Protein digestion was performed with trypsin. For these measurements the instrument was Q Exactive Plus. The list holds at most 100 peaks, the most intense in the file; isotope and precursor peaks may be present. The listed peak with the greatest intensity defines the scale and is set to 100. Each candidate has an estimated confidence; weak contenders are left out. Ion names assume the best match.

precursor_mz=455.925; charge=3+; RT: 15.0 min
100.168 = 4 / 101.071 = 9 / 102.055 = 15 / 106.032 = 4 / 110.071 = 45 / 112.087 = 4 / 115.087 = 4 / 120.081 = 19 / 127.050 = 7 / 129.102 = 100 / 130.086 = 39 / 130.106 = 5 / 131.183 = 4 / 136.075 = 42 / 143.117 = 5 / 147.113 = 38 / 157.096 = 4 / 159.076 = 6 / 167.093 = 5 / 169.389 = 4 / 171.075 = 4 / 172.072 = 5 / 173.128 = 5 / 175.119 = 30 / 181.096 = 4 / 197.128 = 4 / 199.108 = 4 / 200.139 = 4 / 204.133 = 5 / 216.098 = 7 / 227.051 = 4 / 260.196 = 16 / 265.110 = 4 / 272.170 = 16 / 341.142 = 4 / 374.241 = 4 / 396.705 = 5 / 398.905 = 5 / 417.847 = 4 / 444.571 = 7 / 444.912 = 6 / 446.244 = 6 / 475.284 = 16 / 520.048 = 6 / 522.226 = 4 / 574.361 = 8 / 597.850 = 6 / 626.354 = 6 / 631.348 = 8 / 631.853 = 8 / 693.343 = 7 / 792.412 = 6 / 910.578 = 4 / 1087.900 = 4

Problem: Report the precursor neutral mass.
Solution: Multiplying (m/z − 1.00728) by 3 gives a neutral mass of 1364.753 Da.

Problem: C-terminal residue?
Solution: Lysine [K].

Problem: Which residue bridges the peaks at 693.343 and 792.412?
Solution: For a gap of 99.069, the match is valine (V), with residue mass 99.068.

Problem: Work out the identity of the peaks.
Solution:
147.113,y1
260.196,y2
374.241,y3
475.284,y4
574.361,y5
597.850,y10^2
398.905,y10^3
626.354,y11^2
172.072,b2
693.343,b6
792.412,b7
396.705,b7^2
446.244,b8^2
129.102,y1-18
130.086,y1-17
102.055,E immonium
110.071,H immonium
112.087,R-17 immonium
130.106,y1-18+i

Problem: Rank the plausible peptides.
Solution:
  NGHRVEVVTNLK, 0.99